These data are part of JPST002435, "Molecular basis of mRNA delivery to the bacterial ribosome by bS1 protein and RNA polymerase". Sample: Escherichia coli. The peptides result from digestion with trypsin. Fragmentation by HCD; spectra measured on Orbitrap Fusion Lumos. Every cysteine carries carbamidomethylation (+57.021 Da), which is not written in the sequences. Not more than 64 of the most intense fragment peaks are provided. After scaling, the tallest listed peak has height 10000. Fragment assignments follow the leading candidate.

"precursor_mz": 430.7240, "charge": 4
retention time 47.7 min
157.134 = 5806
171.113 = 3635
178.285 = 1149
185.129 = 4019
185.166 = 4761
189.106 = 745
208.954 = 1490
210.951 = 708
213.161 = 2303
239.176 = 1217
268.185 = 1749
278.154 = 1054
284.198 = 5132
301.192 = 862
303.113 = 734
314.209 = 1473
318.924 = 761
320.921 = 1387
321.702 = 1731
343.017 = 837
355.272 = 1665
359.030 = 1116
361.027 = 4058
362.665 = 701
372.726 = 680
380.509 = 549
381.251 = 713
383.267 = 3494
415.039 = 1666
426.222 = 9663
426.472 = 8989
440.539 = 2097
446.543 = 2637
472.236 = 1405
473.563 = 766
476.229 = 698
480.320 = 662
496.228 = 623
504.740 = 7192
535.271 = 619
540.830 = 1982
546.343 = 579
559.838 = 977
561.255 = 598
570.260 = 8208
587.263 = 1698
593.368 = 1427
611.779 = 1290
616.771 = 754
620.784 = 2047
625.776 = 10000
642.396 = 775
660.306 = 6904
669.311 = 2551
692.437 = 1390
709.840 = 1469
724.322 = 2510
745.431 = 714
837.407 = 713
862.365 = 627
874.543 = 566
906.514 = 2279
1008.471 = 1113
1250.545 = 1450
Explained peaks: 278.154 = y2 +MK, 472.236 = y4 +GH, 587.263 = y5 +D, 724.322 = y6 +H, 362.665 = y6^2, 837.407 = y7 +L, 476.229 = y8^2 +N, 1008.471 = y9 +G, 504.740 = y9^2, 570.260 = y10^2 +M, 380.509 = y10^3, 620.784 = y11^2 +T, 669.311 = y12^2 +P, 446.543 = y12^3, 171.113 = b2 +VA, 284.198 = b3 +L, 383.267 = b4 +V, 480.320 = b5 +P, 496.228 = y9-NH3^2, 561.255 = y10-H2O^2, 611.779 = y11-H2O^2, 660.306 = y12-H2O^2, 709.840 = y13-H2O^2, 355.272 = a4, 426.222 = prec-H2O^4, 157.134 = int(AL-CO), 185.129 = int(AL), 185.166 = int(LV-CO), 213.161 = int(LV), 303.113 = int(MGN), 381.251 = int(ALVP), 426.472 = prec-H2O^4 iso1
Best hit: VALVPTMGNLHDGHMK (confident)
Molecular formula: C74H122N22O21S2
Monoisotopic mass: 1718.8596 Da
Backbone bonds with an ion: 12 of 15
Precursor neutral mass: 1718.867 Da